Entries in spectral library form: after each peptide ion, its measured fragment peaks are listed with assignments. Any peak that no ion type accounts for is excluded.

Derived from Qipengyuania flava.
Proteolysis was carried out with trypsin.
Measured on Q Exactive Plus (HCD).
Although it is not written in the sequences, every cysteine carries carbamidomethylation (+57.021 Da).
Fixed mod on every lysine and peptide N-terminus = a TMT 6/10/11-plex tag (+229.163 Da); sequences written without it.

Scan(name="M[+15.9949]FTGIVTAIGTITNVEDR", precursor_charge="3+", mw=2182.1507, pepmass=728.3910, mz=[120.0807, 145.0965, 173.0917, 175.1185, 183.1125, 201.1228, 216.0975, 230.1694, 290.1443, 419.1864, 518.2569, 524.2732, 618.3425, 625.3195, 632.2969, 682.3414, 731.4277, 733.3452, 767.4298, 795.4252, 830.4990, 846.4309, 894.4932, 931.5457, 947.4801, 977.5289, 986.4867, 995.5396, 1004.4978, 1048.5620, 1066.5789, 1099.5741, 1100.5629, 1117.5829, 1188.6228, 1271.6503], intensity=[10.8, 5.1, 8.4, 52.5, 34.9, 8.4, 4.7, 10.0, 18.4, 9.8, 4.9, 5.5, 9.7, 11.3, 15.9, 62.4, 19.7, 59.1, 10.0, 100.0, 8.8, 16.0, 24.6, 6.8, 25.2, 13.5, 21.5, 11.4, 92.5, 8.1, 16.8, 10.0, 6.0, 22.4, 8.0, 5.4], ion=["imm. F", "int TA-CO", "int TA", "y1", "int VT-H2O", "int VT", "int TN", "intact tag", "y2", "y3", "y4", "b2", "b4-CH4SO", "b3", "y5", "b4", "b5-CH4SO", "y6", "a5", "b5", "b6-CH4SO", "y7", "b6", "b7-CH4SO", "y8", "b7-H2O", "y9-H2O", "b7", "y9", "b8-H2O", "b8", "y10-H2O", "y10-NH3", "y10", "y11", "y12-H2O"])
ID confidence: confident

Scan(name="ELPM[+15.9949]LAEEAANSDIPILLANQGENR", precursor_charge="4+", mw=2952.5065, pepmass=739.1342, mz=[102.0550, 175.1187, 183.1489, 185.1279, 186.0868, 201.0864, 202.0815, 211.1434, 229.1176, 230.1695, 245.0949, 259.0918, 289.1613, 312.1185, 317.1087, 324.2279, 330.1287, 388.1454, 472.2960, 475.2242, 603.2826, 612.8365, 652.3885, 716.3838, 717.3262, 771.3318, 788.3629, 829.4675, 900.5042, 901.4456, 1014.5294, 1029.5496, 1127.6127, 1224.6672], intensity=[14.9, 43.4, 46.0, 10.0, 13.1, 29.5, 20.6, 40.8, 9.9, 11.8, 14.9, 23.6, 23.7, 11.5, 20.3, 26.0, 28.0, 11.6, 72.9, 33.5, 15.5, 9.8, 11.1, 100.0, 33.9, 11.8, 78.5, 44.7, 37.1, 52.0, 41.9, 14.3, 9.7, 77.0], ion=["imm. E", "y1", "int LP-CO", "int LA", "int AN", "int AE", "int NS", "int LP", "int DI", "intact tag", "int PM[+15.9949]", "int EE", "y2", "int AEE-H2O", "int NSD", "int IPI", "int AEE", "int ANSD", "b2", "y4", "y5", "y11^2+", "b4-CH4SO", "b4", "y6", "y7-NH3", "y7", "b5", "b6", "y8", "y9", "b7", "y10", "y11"])
ID confidence: confident

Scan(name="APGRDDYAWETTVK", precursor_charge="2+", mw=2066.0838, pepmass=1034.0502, mz=[230.1694, 273.2122, 301.2065, 376.2745, 475.3435, 576.3926, 611.3846, 677.4373, 695.8329, 709.3840, 726.4049, 787.8733, 796.8826, 806.4765, 824.4064, 841.4337, 846.4100, 874.9433, 883.9454, 884.4490, 992.5649, 1004.5163, 1025.0420, 1025.5404, 1063.5919, 1226.6597, 1261.6146, 1341.6906, 1362.6665, 1390.6644, 1592.7675, 1663.8153, 1691.8057], intensity=[98.8, 21.6, 40.6, 100.0, 37.7, 20.6, 10.8, 36.4, 4.0, 4.6, 34.0, 8.6, 4.8, 14.7, 15.4, 89.2, 4.0, 3.7, 17.6, 23.1, 10.5, 12.9, 36.0, 96.3, 12.3, 47.0, 7.5, 15.2, 3.7, 19.6, 3.5, 13.5, 13.2], ion=["intact tag", "a1", "b1", "y1", "y2", "y3", "b4", "y4", "b10^2+", "b5-NH3", "b5", "b12-H2O^2+", "b12^2+", "y5", "b6-NH3", "b6", "b13^2+", "y13-H2O^2+", "y13^2+", "y13^2+ isotope", "y6", "b7", "parent-H2O^2+", "parent-NH3^2+", "y7", "y8", "b9", "y9", "a10", "b10", "b12", "a13", "b13"])
ID confidence: confident

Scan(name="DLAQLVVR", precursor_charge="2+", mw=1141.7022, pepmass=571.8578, mz=[101.0711, 158.0929, 175.1185, 230.1695, 257.1604, 345.1917, 458.2802, 529.3199, 562.8628, 614.4006, 657.3771, 770.4589, 798.5214, 869.5337], intensity=[5.9, 21.2, 100.0, 50.2, 17.8, 11.5, 8.6, 23.3, 5.0, 4.8, 47.6, 41.4, 32.2, 23.3], ion=["imm. Q", "y1-NH3", "y1", "intact tag", "y2-NH3", "b1", "b2", "b3", "parent-H2O^2+", "y5", "b4", "b5", "y7", "b6"])
ID confidence: confident

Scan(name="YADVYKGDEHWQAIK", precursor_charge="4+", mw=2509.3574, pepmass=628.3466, mz=[102.0551, 110.0713, 136.0754, 159.0914, 230.1696, 249.0977, 267.1095, 315.1445, 365.2391, 376.2746, 393.2323, 489.3586, 530.3115, 546.2805, 560.3959, 579.2979, 599.8457, 608.3130, 650.9947, 671.4338, 678.3655, 685.8700, 688.4550, 750.3918, 818.9199, 874.5369], intensity=[6.4, 98.9, 31.2, 77.5, 55.9, 7.7, 16.7, 8.2, 6.4, 65.6, 7.2, 42.6, 6.4, 20.6, 74.0, 32.0, 13.1, 10.6, 15.3, 28.2, 9.8, 100.0, 47.6, 94.5, 48.2, 14.4], ion=["imm. E", "imm. H", "imm. Y", "imm. W", "intact tag", "int EH-H2O", "int EH", "int WQ", "a1", "y1", "b1", "y2", "int KGD", "b10^3+", "y3", "b3", "b6^2+", "b11^3+", "b12^3+", "y4-NH3", "b4", "b8^2+", "y4", "b9^2+", "b10^2+", "y5"])
ID confidence: confident

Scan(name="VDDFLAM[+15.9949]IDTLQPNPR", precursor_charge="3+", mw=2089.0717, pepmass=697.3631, mz=[120.0806, 175.1185, 212.1026, 217.0810, 219.0790, 230.1698, 255.1444, 272.1708, 312.1540, 330.1638, 466.2369, 483.2660, 559.2915, 594.3001, 611.3244, 706.3589, 724.4069, 791.4456, 819.4437, 825.4553, 890.4790, 940.4819, 973.5186, 1037.5142, 1053.5674], intensity=[42.4, 20.8, 9.9, 10.8, 13.4, 55.8, 24.1, 20.8, 11.5, 8.4, 11.8, 100.0, 50.5, 11.1, 29.6, 94.7, 19.7, 9.8, 69.6, 41.2, 75.6, 57.7, 10.3, 28.7, 26.3], ion=["imm. F", "y1", "int PN", "int DT", "int AM[+15.9949]", "intact tag", "y2-NH3", "y2", "int IDT-H2O", "int IDT", "y4-NH3", "y4", "b3", "y5-NH3", "y5", "b4", "y6", "a5", "b5", "y7", "b6", "y8", "b7-CH4SO", "b7", "y9"])
ID confidence: confident